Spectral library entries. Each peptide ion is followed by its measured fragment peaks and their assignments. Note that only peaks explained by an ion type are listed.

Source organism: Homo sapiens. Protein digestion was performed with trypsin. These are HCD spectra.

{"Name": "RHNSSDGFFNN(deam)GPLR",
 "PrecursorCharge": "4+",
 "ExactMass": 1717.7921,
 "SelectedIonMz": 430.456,
 "peak_list": [[112.087,1,"imm R-NH3"],[120.081,100,"imm F"],[175.119,10,"y1"],[193.132,9,"y3++"],[204.609,1,"b3++"],[221.642,1,"y4++"],[248.124,4,"b4++"],[260.087,1,"SDG internal"],[262.118,3,"FN internal"],[288.203,7,"y2"],[294.167,3,"b2"],[340.149,2,"b6-H2O++"],[349.154,8,"b6++"],[368.229,2,"y3-NH3"],[368.660,5,"b7-H2O++"],[369.153,3,"b7-NH3++"],[377.665,31,"b7++"],[385.255,21,"y3"],[408.209,3,"b3"],[425.248,2,"y4-NH3"],[442.277,33,"y4"],[451.199,9,"b8++"],[495.242,2,"b4"],[540.280,3,"y5-NH3"],[557.304,19,"y5"],[582.271,2,"b5"],[654.324,7,"y6-NH3"],[671.347,9,"y6"],[697.301,6,"b6"],[737.298,1,"b7-NH3"],[754.322,41,"b7"],[801.391,1,"y7-NH3"],[873.393,5,"a8"],[901.390,15,"b8"]]}
Match confidence: almost certain

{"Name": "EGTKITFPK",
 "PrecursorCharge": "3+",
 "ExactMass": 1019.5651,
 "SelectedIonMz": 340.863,
 "peak_list": [[120.081,68,"imm F"],[129.102,70,"y1-H2O"],[130.086,14,"y1-NH3"],[147.113,25,"y1"],[169.061,5,"b2-H2O"],[187.144,4,"IT-CO internal"],[197.129,3,"IT-H2O internal"],[199.606,3,"b4-H2O++"],[212.139,4,"TK-H2O internal"],[215.139,3,"IT internal"],[217.133,6,"FP-CO internal"],[221.128,9,"TF-CO internal"],[226.155,29,"y2-H2O"],[227.141,3,"y2-NH3"],[230.150,15,"TK internal"],[244.166,100,"y2"],[245.130,5,"FP internal"],[249.123,3,"TF internal"],[270.109,3,"b3-H2O"],[306.671,12,"b6-H2O++"],[343.233,2,"TKI internal"],[373.223,4,"y3-H2O"],[391.234,36,"y3"],[398.204,19,"b4-H2O"],[474.272,2,"y4-H2O"],[492.282,30,"y4"],[511.288,41,"b5-H2O"],[605.366,9,"y5"],[612.335,17,"b6-H2O"]]}
Match confidence: almost certain